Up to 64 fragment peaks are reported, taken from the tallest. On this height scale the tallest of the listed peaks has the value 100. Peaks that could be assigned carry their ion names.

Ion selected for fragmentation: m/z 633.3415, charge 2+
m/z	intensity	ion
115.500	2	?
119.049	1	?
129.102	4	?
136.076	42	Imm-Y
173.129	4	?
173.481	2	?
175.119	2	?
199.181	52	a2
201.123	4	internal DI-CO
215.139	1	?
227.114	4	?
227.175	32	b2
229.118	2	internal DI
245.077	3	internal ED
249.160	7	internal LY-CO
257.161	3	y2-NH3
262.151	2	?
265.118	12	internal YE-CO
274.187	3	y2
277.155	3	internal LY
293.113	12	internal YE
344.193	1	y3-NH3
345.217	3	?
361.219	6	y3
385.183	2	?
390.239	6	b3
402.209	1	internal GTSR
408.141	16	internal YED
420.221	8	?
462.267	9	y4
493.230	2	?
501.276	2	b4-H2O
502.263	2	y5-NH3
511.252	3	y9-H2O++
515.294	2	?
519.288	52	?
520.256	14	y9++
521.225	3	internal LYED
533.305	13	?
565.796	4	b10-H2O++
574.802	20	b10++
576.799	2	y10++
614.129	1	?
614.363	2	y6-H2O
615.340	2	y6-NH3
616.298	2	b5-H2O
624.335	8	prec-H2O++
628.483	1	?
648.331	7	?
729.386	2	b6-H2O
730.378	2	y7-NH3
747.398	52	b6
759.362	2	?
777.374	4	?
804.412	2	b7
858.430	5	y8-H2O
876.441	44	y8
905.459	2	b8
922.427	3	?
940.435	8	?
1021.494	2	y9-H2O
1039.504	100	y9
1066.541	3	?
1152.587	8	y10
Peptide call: LLYEDIGTSRV (0.99)
Modified residues: none
Monoisotopic mass: 1264.6663 Da
Error: +1.7 ppm
Intensity explained: 79%
Bonds covered: 8 of 10
Observed mass: 1264.668 Da
Residues the ladder does not order: E4-I6

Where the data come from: Material from Homo sapiens was analysed. Prep note: protease digestion skipped. Mass spectrometer Orbitrap Fusion, fragmentation HCD.